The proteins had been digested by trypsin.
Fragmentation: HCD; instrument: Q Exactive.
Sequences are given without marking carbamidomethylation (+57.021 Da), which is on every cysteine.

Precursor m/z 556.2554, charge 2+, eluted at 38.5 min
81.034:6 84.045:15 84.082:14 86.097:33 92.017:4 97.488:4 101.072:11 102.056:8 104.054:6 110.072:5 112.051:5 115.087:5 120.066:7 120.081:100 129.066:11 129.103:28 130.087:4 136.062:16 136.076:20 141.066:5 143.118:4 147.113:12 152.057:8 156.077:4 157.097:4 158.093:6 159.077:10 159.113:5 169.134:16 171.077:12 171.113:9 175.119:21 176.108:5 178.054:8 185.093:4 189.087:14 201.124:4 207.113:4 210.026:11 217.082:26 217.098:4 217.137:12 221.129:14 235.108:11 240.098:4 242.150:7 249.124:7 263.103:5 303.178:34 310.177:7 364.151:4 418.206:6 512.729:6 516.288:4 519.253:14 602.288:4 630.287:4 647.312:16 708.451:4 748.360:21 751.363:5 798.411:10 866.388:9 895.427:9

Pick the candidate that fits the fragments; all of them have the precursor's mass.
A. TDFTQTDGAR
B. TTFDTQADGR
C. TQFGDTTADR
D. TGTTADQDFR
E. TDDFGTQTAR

Best fit: A
Tally of matched b and y ions: 9 for A, 3 for B, 1 for C, 2 for D and 3 for E.

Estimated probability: 0.99
Interpreted peaks: {"175.119": "y1", "303.178": "y3", "418.206": "y4", "519.253": "y5", "647.312": "y6", "748.360": "y7", "895.427": "y8", "217.082": "b2", "364.151": "b3", "158.093": "y1-NH3", "630.287": "y6-NH3", "189.087": "a2", "84.045": "imm Q-NH3", "101.072": "imm Q", "120.081": "imm F"}